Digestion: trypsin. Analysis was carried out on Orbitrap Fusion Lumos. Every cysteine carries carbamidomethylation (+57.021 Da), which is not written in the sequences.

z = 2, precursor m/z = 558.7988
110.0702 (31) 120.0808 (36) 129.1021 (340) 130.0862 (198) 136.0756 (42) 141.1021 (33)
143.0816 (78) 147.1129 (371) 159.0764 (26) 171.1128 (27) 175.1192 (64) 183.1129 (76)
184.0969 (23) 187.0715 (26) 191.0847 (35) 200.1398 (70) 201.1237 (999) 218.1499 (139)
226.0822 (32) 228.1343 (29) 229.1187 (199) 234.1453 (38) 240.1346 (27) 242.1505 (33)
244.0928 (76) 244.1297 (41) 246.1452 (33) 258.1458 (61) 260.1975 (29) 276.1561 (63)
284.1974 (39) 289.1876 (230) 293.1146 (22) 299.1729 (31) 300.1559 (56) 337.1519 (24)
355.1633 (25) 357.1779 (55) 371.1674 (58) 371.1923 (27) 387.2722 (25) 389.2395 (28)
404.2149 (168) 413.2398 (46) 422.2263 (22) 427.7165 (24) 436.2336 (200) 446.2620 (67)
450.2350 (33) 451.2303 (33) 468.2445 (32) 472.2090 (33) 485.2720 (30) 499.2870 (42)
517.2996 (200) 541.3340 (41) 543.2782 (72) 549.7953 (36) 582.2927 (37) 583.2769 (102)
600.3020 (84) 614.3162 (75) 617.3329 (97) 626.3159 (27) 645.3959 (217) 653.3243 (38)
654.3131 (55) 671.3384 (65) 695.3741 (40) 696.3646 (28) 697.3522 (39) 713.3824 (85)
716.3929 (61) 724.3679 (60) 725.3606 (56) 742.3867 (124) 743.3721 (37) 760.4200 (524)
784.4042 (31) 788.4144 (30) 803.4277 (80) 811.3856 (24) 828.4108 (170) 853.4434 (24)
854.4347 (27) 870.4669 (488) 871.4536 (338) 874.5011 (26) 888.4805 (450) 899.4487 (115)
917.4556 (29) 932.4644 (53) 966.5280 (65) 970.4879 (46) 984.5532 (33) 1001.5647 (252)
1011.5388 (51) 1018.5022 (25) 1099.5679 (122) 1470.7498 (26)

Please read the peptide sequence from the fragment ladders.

The precursor sits at m/z 558.7988 with charge 2+, so the neutral mass is 1115.583 Da.

y-ion series, C-terminus onward, starting at 19.018 (water plus a proton):
y1 147.1129: +128.0951 = K
y2 218.1499: +71.0370 = A
y3 289.1876: +71.0377 = A
y4 404.2149: +115.0273 = D
y5 517.2996: +113.0847 = L/I
y6 645.3959: +128.0963 = K
y7 760.4200: +115.0241 = D
y8 888.4805: +128.0605 = Q
y9 1001.5647: +113.0842 = L/I
From the final y ion to the whole peptide (MH+): 115.03 = D

b series, N-terminal end first, starting from the mass of a proton (1.007):
b2 229.1187: +228.1114 = a gap, perhaps D + L/I, or E + V, or M + P
b3 357.1779: +128.0592 = Q
b4 472.2090: +115.0311 = D
b5 600.3020: +128.0930 = K
b6 713.3824: +113.0804 = L/I
b7 828.4108: +115.0284 = D
b8 899.4487: +71.0379 = A
b9 970.4879: +71.0392 = A
Beyond the last b ion, up to the whole peptide (MH+, less water): 128.09 = K

Matched to DLQDKLDAAK, 1115.582 Da calc. The masses do not tell L from I, so that choice is not read from the ladders.

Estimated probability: 99%
Assigned peaks:
mz,ion
201.1237,a2
760.4200,y7
870.4669,y8-H2O
888.4805,y8
147.1129,y1
129.1021,y1-H2O
871.4536,y8-NH3
1001.5647,y9
289.1876,y3
645.3959,y6
517.2996,y5
436.2336,y8-NH3 2+
229.1187,b2
130.0862,y1-NH3
828.4108,b7
404.2149,y4
218.1499,y2
899.4487,b8
583.2769,b5-NH3
713.3824,b6
600.3020,b5
143.0816,int AA
244.0928,int QD
200.1398,y2-H2O
300.1559,int LDA
357.1779,b3
970.4879,b9
499.2870,y5-H2O
244.1297,int DK
695.3741,b6-H2O
582.2927,b5-H2O
549.7953,parent-H2O 2+
242.1505,int LQ
472.2090,b4
485.2720,int LQDK
696.3646,b6-NH3
371.1923,int LDAA
159.0764,int DA-CO
187.0715,int DA
811.3856,b7-NH3